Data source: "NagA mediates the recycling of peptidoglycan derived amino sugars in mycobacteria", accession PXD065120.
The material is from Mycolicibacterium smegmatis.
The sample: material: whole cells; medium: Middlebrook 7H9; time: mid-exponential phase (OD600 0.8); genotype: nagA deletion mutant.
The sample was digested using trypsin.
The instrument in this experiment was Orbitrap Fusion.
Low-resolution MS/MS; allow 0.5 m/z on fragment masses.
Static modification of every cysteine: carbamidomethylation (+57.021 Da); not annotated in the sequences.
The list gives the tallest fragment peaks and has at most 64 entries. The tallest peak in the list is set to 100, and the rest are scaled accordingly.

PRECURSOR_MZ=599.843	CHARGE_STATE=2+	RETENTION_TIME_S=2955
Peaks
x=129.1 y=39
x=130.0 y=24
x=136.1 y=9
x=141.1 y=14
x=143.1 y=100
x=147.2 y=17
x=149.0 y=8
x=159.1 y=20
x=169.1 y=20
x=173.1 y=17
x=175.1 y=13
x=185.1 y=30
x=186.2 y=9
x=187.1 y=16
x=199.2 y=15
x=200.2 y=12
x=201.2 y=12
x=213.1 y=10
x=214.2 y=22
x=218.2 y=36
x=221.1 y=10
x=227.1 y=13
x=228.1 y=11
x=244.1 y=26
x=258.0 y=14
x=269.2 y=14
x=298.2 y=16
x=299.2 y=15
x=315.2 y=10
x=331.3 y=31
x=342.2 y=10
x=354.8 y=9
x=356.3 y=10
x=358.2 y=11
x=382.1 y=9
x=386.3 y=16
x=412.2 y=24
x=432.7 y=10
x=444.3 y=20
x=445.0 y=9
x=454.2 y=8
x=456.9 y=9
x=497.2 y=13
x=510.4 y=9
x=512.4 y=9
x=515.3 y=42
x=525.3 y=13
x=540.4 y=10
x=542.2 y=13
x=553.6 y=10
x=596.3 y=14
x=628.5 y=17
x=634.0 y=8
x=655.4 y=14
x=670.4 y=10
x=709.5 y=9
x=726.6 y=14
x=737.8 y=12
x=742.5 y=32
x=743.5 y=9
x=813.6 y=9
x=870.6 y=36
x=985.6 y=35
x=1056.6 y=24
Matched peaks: 147.2 y1 +K; 218.2 y2 +A; 331.3 y3 +I; 444.3 y4 +L; 515.3 y5 +A; 628.5 y6 +I; 742.5 y7 +N; 813.6 y8 +A; 870.6 y9 +G; 985.6 y10 +D; 1056.6 y11 +A; 143.1 b2 +AA; 214.2 b3 +A; 386.3 b5 +DG; 129.1 y1-H2O; 201.2 y2-NH3; 358.2 a5; 743.5 y7 isotope
Match: AAADGANIALIAK
Assignment confidence: 0.99
PTMs: none | Molecular formula: C52H91N15O17 | Theoretical neutral mass: 1197.6717 Da | Backbone bonds with an ion: 11 of 12 | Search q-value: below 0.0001 | Residues whose order the peaks leave open: none